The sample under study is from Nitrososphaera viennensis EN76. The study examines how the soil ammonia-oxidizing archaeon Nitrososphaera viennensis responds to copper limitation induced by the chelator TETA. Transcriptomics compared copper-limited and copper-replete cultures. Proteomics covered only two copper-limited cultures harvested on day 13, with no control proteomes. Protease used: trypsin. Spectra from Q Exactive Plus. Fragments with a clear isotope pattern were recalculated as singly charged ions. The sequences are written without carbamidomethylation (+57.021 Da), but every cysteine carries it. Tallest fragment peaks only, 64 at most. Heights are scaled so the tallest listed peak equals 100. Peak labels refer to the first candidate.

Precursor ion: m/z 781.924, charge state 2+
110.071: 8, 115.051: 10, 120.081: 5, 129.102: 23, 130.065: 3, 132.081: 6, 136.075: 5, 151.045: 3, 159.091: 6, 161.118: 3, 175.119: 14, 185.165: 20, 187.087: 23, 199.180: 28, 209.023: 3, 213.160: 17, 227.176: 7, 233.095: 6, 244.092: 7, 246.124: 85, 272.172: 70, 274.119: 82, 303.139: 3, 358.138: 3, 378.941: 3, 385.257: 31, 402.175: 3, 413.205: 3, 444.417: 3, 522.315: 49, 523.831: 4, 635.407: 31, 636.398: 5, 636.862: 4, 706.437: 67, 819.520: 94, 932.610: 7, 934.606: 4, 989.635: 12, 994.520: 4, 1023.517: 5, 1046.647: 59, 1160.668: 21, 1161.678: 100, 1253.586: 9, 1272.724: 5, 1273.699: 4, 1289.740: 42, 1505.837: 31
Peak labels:
| m/z | ion |
|---|---|
| 175.119 | y1 +R |
| 272.172 | y2 +P |
| 385.257 | y3 +L |
| 522.315 | y4 +H |
| 635.407 | y5 +I |
| 706.437 | y6 +A |
| 819.520 | y7 +I |
| 932.610 | y8 +I |
| 989.635 | y9 +G |
| 1046.647 | y10 +G |
| 523.831 | y10^2 |
| 1161.678 | y11 +D |
| 1289.740 | y12 +Q |
| 274.119 | b2 +SW |
| 402.175 | b3 +Q |
| 1272.724 | y12-17 |
| 636.862 | y12-17^2 |
| 1023.517 | b10-18 |
| 246.124 | a2 |
| 115.051 | int GG |
| 199.180 | int II-28 |
| 227.176 | int II |
| 244.092 | int QD |
| 358.138 | int QDGG |
| 110.071 | imm. H |
| 159.091 | imm. W |
Best candidate: SWQDGGIIAIHLPR (very high)
PTMs: none | Molecular formula: C71H111N21O19 | Monoisotopic mass: 1561.8365 Da | Share of listed intensity explained: 80% | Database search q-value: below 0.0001 | Protein match: C2H2-type domain-containing protein (NVIE_015360, A0A060HRF3) | Residues: 63-76 | Measured neutral mass: 1561.833 Da | Order not shown by the fragments: S1-W2